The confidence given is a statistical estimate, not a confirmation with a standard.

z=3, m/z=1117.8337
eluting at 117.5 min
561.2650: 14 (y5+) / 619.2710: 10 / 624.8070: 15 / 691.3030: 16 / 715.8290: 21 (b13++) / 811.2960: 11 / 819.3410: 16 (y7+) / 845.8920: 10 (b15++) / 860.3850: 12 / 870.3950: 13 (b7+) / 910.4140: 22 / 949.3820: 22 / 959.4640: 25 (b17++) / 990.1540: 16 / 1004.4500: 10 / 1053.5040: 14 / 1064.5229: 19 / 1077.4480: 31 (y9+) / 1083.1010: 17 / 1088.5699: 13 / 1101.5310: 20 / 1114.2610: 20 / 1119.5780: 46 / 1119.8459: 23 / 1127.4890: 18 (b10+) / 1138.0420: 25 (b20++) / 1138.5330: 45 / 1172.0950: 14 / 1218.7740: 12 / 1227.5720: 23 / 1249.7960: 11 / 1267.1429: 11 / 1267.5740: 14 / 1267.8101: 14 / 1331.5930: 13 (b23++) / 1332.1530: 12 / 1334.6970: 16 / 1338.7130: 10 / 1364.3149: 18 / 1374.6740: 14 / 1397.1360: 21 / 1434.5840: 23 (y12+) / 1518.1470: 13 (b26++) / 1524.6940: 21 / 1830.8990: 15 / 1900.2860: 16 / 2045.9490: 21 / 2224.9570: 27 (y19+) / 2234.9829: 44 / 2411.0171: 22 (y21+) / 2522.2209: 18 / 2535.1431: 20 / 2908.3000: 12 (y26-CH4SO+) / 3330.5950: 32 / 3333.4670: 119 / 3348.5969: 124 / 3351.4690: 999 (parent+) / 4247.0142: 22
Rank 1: LEHEVFDAGEVFGIM[Oxidation]QVEEVEEEEDEAAR [0.90]
Modified residues: oxidation on M15
Elemental formula: C143H215N35O56S
Calculated mass: 3350.4773 Da
Intensity explained: 56%
Bonds covered: 11 of 28
Organism: Homo sapiens
Measured neutral mass: 3350.479 Da
Order not shown by the fragments: L1-D7, G9-E10, V11-G13, I14-M15, Q16-V17, E18-V20, D25-E26, A27-R29

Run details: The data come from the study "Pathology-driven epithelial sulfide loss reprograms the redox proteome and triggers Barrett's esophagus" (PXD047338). Material from Homo sapiens was analysed. The sample: material: esophageal biopsy. The proteins were cleaved with trypsin. Analysis was carried out on timsTOF Pro 2.